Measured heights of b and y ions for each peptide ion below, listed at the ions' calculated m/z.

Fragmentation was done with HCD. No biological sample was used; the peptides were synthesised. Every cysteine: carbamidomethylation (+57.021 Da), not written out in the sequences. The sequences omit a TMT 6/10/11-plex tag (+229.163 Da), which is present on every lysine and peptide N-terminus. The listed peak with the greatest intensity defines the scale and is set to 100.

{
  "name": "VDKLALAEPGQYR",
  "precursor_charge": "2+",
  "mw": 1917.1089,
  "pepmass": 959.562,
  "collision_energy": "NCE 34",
  "data": {"175.119": [15, "y1"], "329.239": [10, "b1"], "338.182": [3, "y2"], "444.266": [27, "b2"], "466.241": [1, "y3"], "549.868": [3, "b6²⁺"], "585.387": [6, "b7²⁺"], "620.315": [100, "y5"], "649.908": [14, "b8²⁺"], "726.945": [3, "b10²⁺"], "737.933": [62, "y11²⁺"], "749.358": [7, "y6"], "790.974": [9, "b11²⁺"], "795.446": [10, "y12²⁺"], "801.523": [11, "b3"], "820.395": [9, "y7"], "872.506": [7, "b12²⁺"], "914.608": [11, "b4"], "933.479": [8, "y8"], "985.645": [13, "b5"], "1004.516": [11, "y9"], "1098.729": [12, "b6"], "1117.600": [7, "y10"], "1169.766": [13, "b7"], "1298.808": [24, "b8"], "1474.858": [6, "y11"], "1589.885": [2, "y12"]}
}

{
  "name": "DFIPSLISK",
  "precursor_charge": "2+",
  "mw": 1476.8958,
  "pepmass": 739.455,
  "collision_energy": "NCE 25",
  "data": {"345.197": [13, "b1"], "376.276": [7, "y1"], "437.284": [2, "y6²⁺"], "463.308": [13, "y2"], "492.266": [20, "b2"], "576.392": [8, "y3"], "605.350": [84, "b3"], "702.402": [3, "b4"], "776.508": [3, "y5"], "873.561": [100, "y6"], "902.518": [6, "b6"], "986.645": [10, "y7"], "1015.603": [10, "b7"], "1102.635": [4, "b8"], "1133.713": [11, "y8"]}
}

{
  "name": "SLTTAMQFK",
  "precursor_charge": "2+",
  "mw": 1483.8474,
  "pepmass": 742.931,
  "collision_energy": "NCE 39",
  "data": {"317.202": [100, "b1"], "376.276": [87, "y1"], "430.286": [69, "b2"], "523.344": [77, "y2"], "531.334": [57, "b3"], "632.382": [60, "b4"], "651.403": [49, "y3"], "703.419": [81, "b5"], "782.443": [50, "y4"], "834.459": [48, "b6"], "853.480": [37, "y5"], "954.528": [36, "y6"], "962.518": [52, "b7"], "1055.576": [37, "y7"], "1109.586": [17, "b8"], "1168.660": [17, "y8"]}
}

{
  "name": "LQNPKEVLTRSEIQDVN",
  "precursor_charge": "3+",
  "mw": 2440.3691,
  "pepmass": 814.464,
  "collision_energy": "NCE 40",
  "data": {"133.061": [59, "y1"], "232.129": [9, "y2"], "343.254": [87, "b1"], "471.313": [75, "b2"], "475.215": [2, "y4"], "520.337": [23, "b5²⁺"], "584.858": [61, "b6²⁺"], "585.356": [100, "b3"], "634.392": [46, "b7²⁺"], "682.409": [8, "b4"], "690.934": [28, "b8²⁺"], "741.458": [14, "b9²⁺"], "819.509": [3, "b10²⁺"], "927.546": [9, "b12²⁺"], "929.018": [5, "y14²⁺"], "960.474": [3, "y8"], "984.088": [4, "b13²⁺"], "1105.631": [11, "b15²⁺"], "1174.606": [3, "y10"], "1273.675": [4, "y11"], "1402.717": [2, "y12"]}
}

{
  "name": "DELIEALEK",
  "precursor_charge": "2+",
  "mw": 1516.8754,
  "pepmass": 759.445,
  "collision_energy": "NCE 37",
  "data": {"345.197": [55, "b1"], "376.276": [79, "y1"], "474.240": [95, "b2"], "505.318": [45, "y2"], "587.324": [100, "b3"], "618.402": [37, "y3"], "689.440": [61, "y4"], "700.408": [67, "b4"], "818.482": [64, "y5"], "829.450": [76, "b5"], "900.488": [62, "b6"], "931.566": [37, "y6"], "1013.572": [31, "b7"], "1044.650": [21, "y7"], "1142.614": [25, "b8"], "1173.693": [16, "y8"]}
}

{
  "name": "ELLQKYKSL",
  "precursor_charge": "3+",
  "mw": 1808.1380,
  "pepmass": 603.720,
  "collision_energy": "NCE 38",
  "data": {"359.213": [100, "b1"], "472.297": [56, "b2"], "535.852": [44, "b5²⁺"], "548.860": [22, "y5²⁺"], "576.392": [33, "y3"], "585.381": [56, "b3"], "612.889": [44, "y6²⁺"], "617.384": [22, "b6²⁺"], "669.431": [44, "y7²⁺"], "713.440": [33, "b4"], "725.974": [67, "y8²⁺"], "739.455": [44, "y4"]}
}

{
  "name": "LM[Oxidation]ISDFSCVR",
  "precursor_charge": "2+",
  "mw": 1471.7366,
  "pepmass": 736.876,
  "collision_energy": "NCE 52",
  "data": {"175.119": [100, "y1"], "274.187": [22, "y2"], "343.254": [72, "b1"], "434.218": [13, "y3"], "490.290": [10, "b2"], "521.250": [6, "y4"], "603.374": [1, "b3"], "668.318": [33, "y5"], "783.345": [5, "y6"], "805.433": [2, "b5"], "870.377": [2, "y7"], "983.461": [1, "y8"]}
}

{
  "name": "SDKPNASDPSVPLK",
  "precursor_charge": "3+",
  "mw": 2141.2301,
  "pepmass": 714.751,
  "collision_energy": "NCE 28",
  "data": {"293.710": [4, "y3²⁺"], "376.276": [5, "y1"], "395.247": [3, "b3²⁺"], "432.229": [6, "b2"], "435.287": [1, "y6²⁺"], "489.360": [1, "y2"], "500.795": [1, "b5²⁺"], "536.314": [3, "b6²⁺"], "579.830": [4, "b7²⁺"], "586.413": [31, "y3"], "637.343": [100, "b8²⁺"], "685.481": [2, "y4"], "685.869": [2, "b9²⁺"], "729.385": [9, "b10²⁺"], "772.513": [1, "y5"], "778.920": [17, "b11²⁺"], "856.011": [5, "y12²⁺"], "869.566": [28, "y6"], "984.593": [1, "y7"], "1273.679": [2, "b8"]}
}